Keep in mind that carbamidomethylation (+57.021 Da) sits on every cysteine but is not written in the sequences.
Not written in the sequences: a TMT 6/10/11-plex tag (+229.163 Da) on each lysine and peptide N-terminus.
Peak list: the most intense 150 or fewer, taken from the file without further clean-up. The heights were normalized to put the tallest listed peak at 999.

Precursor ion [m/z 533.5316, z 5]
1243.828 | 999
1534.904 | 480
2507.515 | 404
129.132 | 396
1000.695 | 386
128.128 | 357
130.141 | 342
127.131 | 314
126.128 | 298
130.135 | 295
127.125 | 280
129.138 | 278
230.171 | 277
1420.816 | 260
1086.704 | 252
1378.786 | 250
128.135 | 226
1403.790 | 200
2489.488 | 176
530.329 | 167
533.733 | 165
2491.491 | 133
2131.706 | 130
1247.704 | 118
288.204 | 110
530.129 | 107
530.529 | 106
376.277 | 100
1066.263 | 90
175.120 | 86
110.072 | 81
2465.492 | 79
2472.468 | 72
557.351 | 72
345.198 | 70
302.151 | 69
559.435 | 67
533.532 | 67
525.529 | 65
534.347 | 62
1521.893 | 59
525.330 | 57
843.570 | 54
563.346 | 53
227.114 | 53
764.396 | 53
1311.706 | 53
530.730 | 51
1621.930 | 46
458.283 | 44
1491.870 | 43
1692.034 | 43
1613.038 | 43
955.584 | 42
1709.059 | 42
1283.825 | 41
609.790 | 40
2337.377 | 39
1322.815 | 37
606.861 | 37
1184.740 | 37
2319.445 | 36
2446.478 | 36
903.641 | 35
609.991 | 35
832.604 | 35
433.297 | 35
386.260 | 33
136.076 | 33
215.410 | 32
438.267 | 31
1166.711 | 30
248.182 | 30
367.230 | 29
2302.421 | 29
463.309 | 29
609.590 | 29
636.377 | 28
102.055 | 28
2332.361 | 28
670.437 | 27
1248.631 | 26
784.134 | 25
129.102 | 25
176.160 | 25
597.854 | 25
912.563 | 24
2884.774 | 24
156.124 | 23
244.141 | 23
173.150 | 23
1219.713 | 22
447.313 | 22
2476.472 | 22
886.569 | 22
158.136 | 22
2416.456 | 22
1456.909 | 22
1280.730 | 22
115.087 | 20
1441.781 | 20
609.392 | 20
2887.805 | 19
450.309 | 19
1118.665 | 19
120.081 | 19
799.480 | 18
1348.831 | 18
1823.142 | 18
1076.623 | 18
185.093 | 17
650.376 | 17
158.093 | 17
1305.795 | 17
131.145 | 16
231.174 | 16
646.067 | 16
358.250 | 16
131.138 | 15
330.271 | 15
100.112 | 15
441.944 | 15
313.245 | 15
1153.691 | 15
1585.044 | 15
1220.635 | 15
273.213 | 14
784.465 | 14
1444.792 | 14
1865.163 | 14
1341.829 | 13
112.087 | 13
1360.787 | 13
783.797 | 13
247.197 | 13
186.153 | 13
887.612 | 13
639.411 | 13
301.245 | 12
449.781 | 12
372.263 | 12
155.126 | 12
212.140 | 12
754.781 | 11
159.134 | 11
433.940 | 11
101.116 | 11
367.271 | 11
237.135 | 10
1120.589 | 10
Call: DLVIERPRPDSRPAVKK (prob. 99%)
Modifications: only the fixed ones | Elemental formula: C110[13C]12H210N31[15N]3O31 | Theoretical neutral mass: 2662.6215 Da | Mass error: +0.0 ppm | Backbone bonds with an ion: 13 of 16 | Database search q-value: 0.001 | Source protein: Protein PRRC2C (PRRC2C, Q9Y520) | Residues: 1145-1161 | Species: Homo sapiens | Precursor neutral mass: 2662.622 Da | Order not fixed by the main ion series: P7-P9, S11-R12
Peak annotations: 102.06 = imm E | 112.09 = imm R-NH3 | 126.13 = tag reporter | 127.13 = tag reporter | 127.13 = tag reporter | 128.13 = tag reporter | 128.14 = tag reporter | 129.13 = tag reporter | 129.14 = tag reporter | 130.14 = tag reporter | 130.14 = tag reporter | 131.14 = tag reporter | 131.15 = tag reporter | 230.17 = intact tag | 231.17 = intact tag 13C | 345.20 = b1 | 367.27 = y2++ | 376.28 = y1 | 458.28 = b2 | 530.13 = parent-NH3^5 | 530.33 = parent-NH3^5 13C | 530.53 = parent-NH3^5 13C2 | 530.73 = parent-NH3^5 13C3 | 533.53 = parent^5 | 533.73 = parent^5 13C | 557.35 = b3 | 670.44 = b4 | 799.48 = b5 | 832.60 = y3 | 903.64 = y4 | 955.58 = b6 | 1000.70 = y5 | 1243.83 = y7 | 1305.80 = b9 | 1341.83 = y8-NH3 | 1403.79 = b10-NH3 | 1420.82 = b10 | 1692.03 = y11-NH3 | 1709.06 = y11 | 1865.16 = y12 | 2302.42 = y16-NH3 | 2319.45 = y16

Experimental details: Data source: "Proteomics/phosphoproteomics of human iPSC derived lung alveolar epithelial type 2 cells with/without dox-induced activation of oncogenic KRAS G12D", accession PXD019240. This one is from Homo sapiens. Sample details: strain: iPSC line with NKX2-1 GFP and SFTPC tdTomato reporters; material: iPSC-derived alveolar epithelial type 2 cells; genotype: doxycycline-inducible KRAS G12D in AAVS1; extract: whole proteome; tmt mix: doxycycline vs vehicle. Proteins were proteolysed with trypsin. Instrument for these spectra: Q Exactive HF-X. These are deconvoluted peaks, so an ion of higher charge, the precursor included, can appear at its 1+ m/z.